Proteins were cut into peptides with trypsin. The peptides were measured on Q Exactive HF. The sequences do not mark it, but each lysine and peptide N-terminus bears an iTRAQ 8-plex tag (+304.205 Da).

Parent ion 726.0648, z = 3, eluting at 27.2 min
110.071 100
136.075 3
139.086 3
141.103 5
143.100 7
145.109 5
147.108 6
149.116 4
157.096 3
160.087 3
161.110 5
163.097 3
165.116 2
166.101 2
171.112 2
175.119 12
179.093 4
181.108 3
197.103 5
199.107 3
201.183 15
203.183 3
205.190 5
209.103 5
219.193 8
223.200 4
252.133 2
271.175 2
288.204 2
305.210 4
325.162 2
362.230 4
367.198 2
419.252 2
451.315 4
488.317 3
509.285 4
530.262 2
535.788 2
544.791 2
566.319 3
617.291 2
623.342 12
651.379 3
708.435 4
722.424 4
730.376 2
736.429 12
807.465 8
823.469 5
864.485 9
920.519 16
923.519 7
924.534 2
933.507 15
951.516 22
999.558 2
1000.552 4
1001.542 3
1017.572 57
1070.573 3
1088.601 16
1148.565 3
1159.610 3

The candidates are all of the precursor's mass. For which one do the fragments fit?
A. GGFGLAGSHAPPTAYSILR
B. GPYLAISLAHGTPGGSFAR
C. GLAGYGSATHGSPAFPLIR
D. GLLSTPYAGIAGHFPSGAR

GGFGLAGSHAPPTAYSILR, candidate A.

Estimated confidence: near certain, 99%
Annotation:
175.119  y1
288.204  y2
488.317  y4
651.379  y5
722.424  y6
823.469  y7
920.519  y8
1017.572  y9
509.285  y9²⁺
1088.601  y10
362.230  b1
419.252  b2
566.319  b3
623.342  b4
736.429  b5
807.465  b6
864.485  b7
951.516  b8
544.791  b9²⁺
1159.610  b10
1001.542  b18²⁺
271.175  y2-NH3
999.558  y9-H2O
1000.552  y9-NH3
933.507  b8-H2O
1070.573  b9-H2O
535.788  b9-H2O²⁺
708.435  a5
923.519  a8
171.112  int GL
181.108  int HA-CO
199.107  int PT
209.103  int HA
367.198  int APPT
530.262  int PPTAY
617.291  int PPTAYS
110.071  immonium H
136.075  immonium Y
305.210  whole tag